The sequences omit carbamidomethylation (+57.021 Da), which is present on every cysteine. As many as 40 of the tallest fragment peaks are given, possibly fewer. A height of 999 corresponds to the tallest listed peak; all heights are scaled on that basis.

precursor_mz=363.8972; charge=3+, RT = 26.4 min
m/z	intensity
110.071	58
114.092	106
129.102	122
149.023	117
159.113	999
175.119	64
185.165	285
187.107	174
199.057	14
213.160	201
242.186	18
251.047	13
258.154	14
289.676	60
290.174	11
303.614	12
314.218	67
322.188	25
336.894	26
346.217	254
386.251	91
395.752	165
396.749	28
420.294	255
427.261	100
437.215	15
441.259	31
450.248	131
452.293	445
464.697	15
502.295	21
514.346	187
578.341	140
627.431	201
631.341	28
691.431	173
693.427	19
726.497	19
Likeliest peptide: SVLVIKKM(ox)R (confidence 0.99)
Calculated mass: 1088.6740 Da | Precursor mass error: -3.9 ppm | Bond coverage: 6 of 8 | Protein: NAD kinase (NADK, O95544) | Protein positions: 106-114 | Protein's organism: Homo sapiens | Stretches of unproven order: S1-V2, K7-M8
Marked peaks: 159.113 [a2], 175.119 [y1], 185.165 [internal-VL-28], 187.107 [b2], 213.160 [internal-VL], 242.186 [internal-IK], 258.154 [y2-64], 289.676 [y4^2+], 314.218 [y5-64^2+], 346.217 [y5^2+], 386.251 [y3-64], 395.752 [y6^2+], 420.294 [y7-64^2+], 450.248 [y3], 452.293 [y7^2+], 514.346 [y4-64], 578.341 [y4], 627.431 [y5-64], 691.431 [y5], 726.497 [y6-64]

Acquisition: Organism of origin: Homo sapiens. The peptides result from digestion with trypsin. The experiment used HCD for fragmentation.